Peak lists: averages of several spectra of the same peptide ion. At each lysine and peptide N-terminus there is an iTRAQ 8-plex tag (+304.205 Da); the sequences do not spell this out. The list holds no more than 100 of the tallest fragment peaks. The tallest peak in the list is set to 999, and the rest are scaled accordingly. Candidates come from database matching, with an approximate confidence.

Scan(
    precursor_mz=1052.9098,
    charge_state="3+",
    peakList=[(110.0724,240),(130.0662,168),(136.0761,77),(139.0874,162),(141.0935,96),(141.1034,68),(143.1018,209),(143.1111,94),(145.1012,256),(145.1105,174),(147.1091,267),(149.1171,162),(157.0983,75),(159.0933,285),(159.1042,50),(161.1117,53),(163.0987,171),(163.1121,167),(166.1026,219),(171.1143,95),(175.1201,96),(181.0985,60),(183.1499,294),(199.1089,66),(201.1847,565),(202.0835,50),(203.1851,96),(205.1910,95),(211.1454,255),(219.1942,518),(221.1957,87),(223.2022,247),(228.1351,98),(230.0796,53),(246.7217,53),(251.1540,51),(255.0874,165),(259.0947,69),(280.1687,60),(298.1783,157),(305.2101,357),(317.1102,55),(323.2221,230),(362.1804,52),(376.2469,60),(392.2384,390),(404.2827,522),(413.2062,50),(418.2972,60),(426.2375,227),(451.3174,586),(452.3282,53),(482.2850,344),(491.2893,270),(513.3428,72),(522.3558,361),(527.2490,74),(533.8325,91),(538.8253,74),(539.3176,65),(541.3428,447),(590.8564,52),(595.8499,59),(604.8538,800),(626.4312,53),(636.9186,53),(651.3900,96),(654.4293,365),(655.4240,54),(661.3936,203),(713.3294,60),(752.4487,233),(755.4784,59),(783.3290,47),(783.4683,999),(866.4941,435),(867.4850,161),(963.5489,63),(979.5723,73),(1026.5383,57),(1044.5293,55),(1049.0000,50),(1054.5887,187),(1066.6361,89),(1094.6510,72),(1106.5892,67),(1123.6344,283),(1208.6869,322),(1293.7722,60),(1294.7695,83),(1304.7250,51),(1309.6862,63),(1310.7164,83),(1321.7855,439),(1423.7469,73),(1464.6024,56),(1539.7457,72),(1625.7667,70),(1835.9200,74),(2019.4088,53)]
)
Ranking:
1. VHLEPTINLPLSN[Deamidated]NWGSINTEAK (95%)
Mods: deamidation on N13; Chemical formula: C127[13C]14H226N36[15N]2O43; Explained intensity: 65%; Bond coverage: 17 of 22; Source protein: LPS-assembly protein LptD (lptD, P31554); Position in protein: 430-452; Protein's organism: Escherichia coli
Peak labels: 783.47: b4; 604.85: b8^2; 451.32: y1; 404.28: b1; 541.34: b2; 1321.79: b9; 866.49: y5; 392.24: b4^2; 654.43: b3; 522.36: y2; 305.21: whole tag; 482.29: b6-H2O^2; 1208.69: b8; 183.15: int(LP-CO); 159.09: imm(W); 1123.63: y8; 491.29: b6^2; 211.15: int(LP); 110.07: imm(H); 752.45: y4; 426.24: int(PTIN); 661.39: b9^2; 867.49: b13^2; 298.18: int(PLS); 228.14: int(IN); 651.39: y3; 171.11: int(PT-CO); 1294.77: a9+i; 527.25: int(PLSN[Deamidated]N); 1835.92: y14; 538.83: b7-H2O^2; 979.57: y6; 1423.75: y10; 513.34: a2; 1094.65: b7; 1106.59: y8-NH3; 199.11: int(PT); 539.32: int(PTINL); 963.55: b6-H2O; 1309.69: y9; 181.10: int(PT-H2O); 280.17: int(PLS-H2O); 713.33: int(PLSN[Deamidated]NW); 1293.77: a9; 755.48: a4; 595.85: b8-H2O^2; 317.11: int(SN[Deamidated]N); 655.42: b3+i; 452.33: y1+i; 626.43: a3; 230.08: int(N[Deamidated]N); 251.15: int(HL); 413.21: int(PLSN[Deamidated]); 202.08: int(N[Deamidated]N-CO)

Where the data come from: Source organism: Escherichia coli. Fragmentation mode: HCD.